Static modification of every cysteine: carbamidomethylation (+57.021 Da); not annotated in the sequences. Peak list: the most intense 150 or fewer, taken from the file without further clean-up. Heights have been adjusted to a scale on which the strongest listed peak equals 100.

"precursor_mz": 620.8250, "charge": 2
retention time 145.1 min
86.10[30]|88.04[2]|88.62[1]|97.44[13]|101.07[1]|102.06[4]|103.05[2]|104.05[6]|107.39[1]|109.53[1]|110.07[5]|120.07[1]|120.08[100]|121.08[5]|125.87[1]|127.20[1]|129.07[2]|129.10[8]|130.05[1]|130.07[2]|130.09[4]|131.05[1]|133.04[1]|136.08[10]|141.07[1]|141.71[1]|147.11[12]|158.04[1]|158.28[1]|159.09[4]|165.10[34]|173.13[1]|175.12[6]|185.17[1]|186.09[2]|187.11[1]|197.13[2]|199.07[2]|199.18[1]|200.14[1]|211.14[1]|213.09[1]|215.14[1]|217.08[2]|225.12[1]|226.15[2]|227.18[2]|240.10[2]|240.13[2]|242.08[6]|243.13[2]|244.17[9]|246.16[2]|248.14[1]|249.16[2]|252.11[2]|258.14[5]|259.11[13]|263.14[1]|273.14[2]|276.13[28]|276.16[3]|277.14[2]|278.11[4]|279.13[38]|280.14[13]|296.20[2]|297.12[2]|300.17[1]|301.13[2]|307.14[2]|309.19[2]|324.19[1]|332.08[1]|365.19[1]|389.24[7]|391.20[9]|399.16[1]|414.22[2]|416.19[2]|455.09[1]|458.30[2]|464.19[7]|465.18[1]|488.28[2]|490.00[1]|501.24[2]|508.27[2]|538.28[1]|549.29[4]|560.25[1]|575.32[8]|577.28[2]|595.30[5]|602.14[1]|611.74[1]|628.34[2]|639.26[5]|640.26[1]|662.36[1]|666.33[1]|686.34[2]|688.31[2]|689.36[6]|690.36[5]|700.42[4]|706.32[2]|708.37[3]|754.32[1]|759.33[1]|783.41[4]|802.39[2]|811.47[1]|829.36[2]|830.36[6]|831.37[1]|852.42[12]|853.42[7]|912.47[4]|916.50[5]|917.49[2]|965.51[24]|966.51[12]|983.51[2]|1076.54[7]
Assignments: {"147.11": "y1", "276.16": "y2", "389.24": "y3", "575.32": "y4", "689.36": "y5", "965.51": "y7", "276.13": "b2", "666.33": "b5", "852.42": "b6", "129.10": "y1-H2O", "130.09": "y1-NH3", "258.14": "y2-H2O", "1076.54": "y8-NH3", "538.28": "y8-H2O++", "259.11": "b2-NH3", "248.14": "a2", "215.14": "internal LE-CO", "225.12": "internal LE-H2O", "243.13": "internal LE", "273.14": "internal NW-CO", "278.11": "internal YN", "300.17": "internal WL", "301.13": "internal NW", "391.20": "internal LYN", "414.22": "internal NWL", "464.19": "internal YNW", "577.28": "internal LYNW", "86.10": "imm L/I", "101.07": "imm Q", "102.06": "imm E", "120.08": "imm F", "136.08": "imm Y", "159.09": "imm W", "121.08": "imm F isotope", "277.14": "b2 isotope", "690.36": "y5 isotope", "853.42": "b6 isotope", "966.51": "y7 isotope"}
Peptide matches:
- FQLYNWLEK, 90%
PTMs: none
Formula: C61H85N13O15
Precursor error: +5.3 ppm
Matched intensity: 57%
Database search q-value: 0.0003
Protein: DmX-like protein 2 (Dmxl2, Q8BPN8)
Residues: 2066-2074
Organism: Mus musculus
Measured neutral mass: 1239.635 Da
Residues whose order the peaks leave open: F1-Q2, L3-Y4

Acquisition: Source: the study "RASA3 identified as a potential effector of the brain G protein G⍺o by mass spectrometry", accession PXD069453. Sampled organism(s): Mus musculus. Sample conditions: material: whole brain lysate immunoprecipitate; treatment: anti-Gαo IP, GDP; dose: 100 µM nucleotide; extract: gel plug in-gel tryptic digest. Enzymatic digestion was performed using trypsin. For these measurements the instrument was Q Exactive Plus and fragmentation was done by HCD.